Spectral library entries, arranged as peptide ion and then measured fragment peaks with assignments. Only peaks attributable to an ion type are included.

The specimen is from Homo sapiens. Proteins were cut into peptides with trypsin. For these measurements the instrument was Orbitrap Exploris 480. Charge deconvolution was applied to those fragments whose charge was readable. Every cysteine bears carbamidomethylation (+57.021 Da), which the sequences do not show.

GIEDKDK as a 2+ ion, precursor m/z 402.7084
171.113	24	b2
244.129	4	y2-H2O
262.140	9	y2
300.155	1	b3
308.650	11	y5-H2O++
317.656	4	y5++
355.161	2	EDK-H2O internal
359.156	2	DKD internal
372.224	2	y3-H2O
373.172	2	EDK internal
374.198	9	y6++
390.235	12	y3
393.703	3	p-H2O++
415.184	1	b4
487.251	2	y4-H2O
488.198	9	EDKD internal
505.262	20	y4
616.294	31	y5-H2O
617.280	2	y5-NH3
634.304	100	y5
658.304	4	b6
Confidence: 0.99